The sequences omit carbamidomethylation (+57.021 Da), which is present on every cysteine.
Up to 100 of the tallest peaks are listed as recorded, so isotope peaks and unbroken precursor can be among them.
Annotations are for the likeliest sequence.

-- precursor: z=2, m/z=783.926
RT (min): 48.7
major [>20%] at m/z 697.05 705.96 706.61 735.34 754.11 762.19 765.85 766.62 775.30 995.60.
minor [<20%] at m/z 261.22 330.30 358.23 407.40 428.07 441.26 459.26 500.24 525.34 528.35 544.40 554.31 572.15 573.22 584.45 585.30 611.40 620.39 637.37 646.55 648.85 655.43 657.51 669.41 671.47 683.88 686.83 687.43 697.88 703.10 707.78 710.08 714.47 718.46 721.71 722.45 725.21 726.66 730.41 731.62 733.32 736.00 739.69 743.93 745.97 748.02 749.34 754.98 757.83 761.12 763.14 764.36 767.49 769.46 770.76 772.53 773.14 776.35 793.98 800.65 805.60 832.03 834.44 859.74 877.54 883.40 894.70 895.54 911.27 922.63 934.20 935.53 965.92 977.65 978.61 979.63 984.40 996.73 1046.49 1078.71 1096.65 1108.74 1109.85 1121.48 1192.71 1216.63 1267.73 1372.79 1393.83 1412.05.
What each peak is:
mz,ion
330.30,a_3
358.23,b_3
441.26,b_4-H2O
459.26,b_4
544.40,a_5
554.31,b_5-H2O
584.45,y_5
655.43,b_6-H2O
686.83,y_11++
697.05,b_12++
714.47,y_6-NH3
735.34,y_12++
775.30,parent-H2O++
877.54,y_7-NH3
894.70,y_7
977.65,y_8-H2O
978.61,y_8-NH3
995.60,y_8
1108.74,y_9
1109.85,y_9 M+1
1192.71,y_10-NH3
1372.79,y_11
First choice: PPYTITYFPVRGR
Assignment confidence: confident
PTMs: none
Observed mass: 1565.837 Da
Residues the ladder does not order: Y7-F8, P9-G12

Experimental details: This one is from Canis lupus familiaris. Recorded for this sample: treatment: GST-galectin 8 pull-down; extract: apical biotinylation and two-step affinity purification. Protease for the digest: trypsin. The spectra come from LTQ Orbitrap Elite, and fragmentation was by CID. Fragments were measured at unit resolution, so match them within 0.5 m/z.